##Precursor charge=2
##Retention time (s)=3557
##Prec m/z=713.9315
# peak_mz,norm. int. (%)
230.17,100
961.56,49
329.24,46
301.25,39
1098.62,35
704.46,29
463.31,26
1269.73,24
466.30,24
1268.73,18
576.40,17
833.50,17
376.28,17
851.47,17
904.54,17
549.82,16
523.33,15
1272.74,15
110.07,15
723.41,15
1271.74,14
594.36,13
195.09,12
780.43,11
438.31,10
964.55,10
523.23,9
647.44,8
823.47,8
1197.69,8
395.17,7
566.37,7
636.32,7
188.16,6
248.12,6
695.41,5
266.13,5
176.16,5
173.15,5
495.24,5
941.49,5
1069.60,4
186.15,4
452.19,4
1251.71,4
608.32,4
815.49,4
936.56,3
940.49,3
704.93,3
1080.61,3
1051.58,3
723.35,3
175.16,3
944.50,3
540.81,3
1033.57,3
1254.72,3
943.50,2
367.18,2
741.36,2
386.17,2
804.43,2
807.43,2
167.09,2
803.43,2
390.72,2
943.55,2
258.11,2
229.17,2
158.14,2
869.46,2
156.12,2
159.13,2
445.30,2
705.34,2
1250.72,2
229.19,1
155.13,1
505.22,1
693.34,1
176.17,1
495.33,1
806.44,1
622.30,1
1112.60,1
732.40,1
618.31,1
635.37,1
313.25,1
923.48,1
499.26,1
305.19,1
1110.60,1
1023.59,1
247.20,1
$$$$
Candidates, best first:
1. [TMT6plex]-VHGAEGALSK[TMT6plex] (confidence 99%)
Chemical formula: C57[13C]8H109N15[15N]2O18 | Calculated mass: 1425.8346 Da | Intensity explained: 75% | Bond coverage: 9 of 9 | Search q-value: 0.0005 | Protein's organism: Desulfitobacterium hafniense | Residues the ladder does not order: none
Interpreted peaks: 230.17 [cleaved tag] | 961.56 [y8] | 329.24 [b1] | 301.25 [a1] | 1098.62 [y9] | 704.46 [y5] | 463.31 [y2] | 466.30 [b2] | 576.40 [y3] | 833.50 [y6] | 376.28 [y1] | 851.47 [b7] | 904.54 [y7] | 549.82 [y9^2+] | 523.33 [b3] | 110.07 [imm H] | 723.41 [b5] | 594.36 [b4] | 195.09 [int(HG)] | 780.43 [b6] | 438.31 [a2] | 964.55 [b8] | 647.44 [y4] | 823.47 [a7] | 395.17 [int(HGAE)] | 566.37 [a4] | 695.41 [a5] | 266.13 [int(HGA)] | 815.49 [y6-H2O] | 936.56 [a8] | 704.93 [prec-H2O^2+] | 1080.61 [y9-H2O] | 1051.58 [b9] | 540.81 [y9-H2O^2+] | 1033.57 [b9-H2O] | 167.09 [int(HG-CO)] | 390.72 [b6^2+] | 943.55 [y8-H2O] | 258.11 [int(GAE)] | 445.30 [y2-H2O] | 495.33 [a3] | 1023.59 [a9]

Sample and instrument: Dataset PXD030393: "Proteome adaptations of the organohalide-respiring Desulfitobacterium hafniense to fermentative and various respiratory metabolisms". The material is from Desulfitobacterium hafniense DCB-2. Recorded for this sample: strain: DCB-2; material: cells; extract: OFF-Gel peptide fraction; fraction: 09. The peptides come from proteins digested with trypsin. The instrument in this experiment was Orbitrap Fusion Lumos; ions were fragmented by HCD.